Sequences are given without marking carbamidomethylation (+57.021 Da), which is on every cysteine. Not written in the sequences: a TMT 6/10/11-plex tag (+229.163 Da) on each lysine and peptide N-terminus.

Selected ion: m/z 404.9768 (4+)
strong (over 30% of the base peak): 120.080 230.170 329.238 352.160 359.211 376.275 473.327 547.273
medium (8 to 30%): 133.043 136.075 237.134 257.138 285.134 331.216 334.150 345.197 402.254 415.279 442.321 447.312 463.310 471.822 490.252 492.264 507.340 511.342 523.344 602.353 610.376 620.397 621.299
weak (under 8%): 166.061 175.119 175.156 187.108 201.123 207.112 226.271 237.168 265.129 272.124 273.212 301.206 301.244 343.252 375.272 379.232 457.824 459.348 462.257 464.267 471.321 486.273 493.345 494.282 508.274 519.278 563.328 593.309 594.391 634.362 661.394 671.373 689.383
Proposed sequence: EMGVDVHFPK
Conf.: 0.99
Modifications: only the fixed ones | Precursor error: -1.0 ppm | Backbone bonds with an ion: 8 of 9 | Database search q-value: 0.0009 | Protein: Neuroblast differentiation-associated protein AHNAK (AHNAK, Q09666) | Protein positions: 5677-5686 | Organism: Homo sapiens | Measured neutral mass: 1615.878 Da | Residues the ladder does not order: D5-V6
Peak assignments: 376.275: y1 | 473.327: y2 | 237.168: y2²⁺ | 620.397: y3 | 379.232: y4²⁺ | 486.273: y6²⁺ | 359.211: b1 | 490.252: b2 | 547.273: b3 | 331.216: a1 | 462.257: a2 | 519.278: a3 | 237.134: internal VH | 257.138: internal HF-CO | 272.124: internal GVD | 285.134: internal HF | 352.160: internal DVH | 120.080: Imm-F | 230.170: tag ion

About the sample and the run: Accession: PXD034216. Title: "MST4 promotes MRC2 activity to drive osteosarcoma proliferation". This one is from Homo sapiens. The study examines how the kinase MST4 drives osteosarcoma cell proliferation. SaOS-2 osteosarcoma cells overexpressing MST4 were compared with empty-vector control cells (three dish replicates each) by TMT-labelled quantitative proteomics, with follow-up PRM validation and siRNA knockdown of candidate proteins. Sample conditions: strain: SaOS-2; material: osteosarcoma cells; tmt mix: MST4 overexpression and empty vector control, three replicates each. Proteins were subjected to digestion with trypsin. Spectra from Orbitrap Fusion, fragmentation method HCD.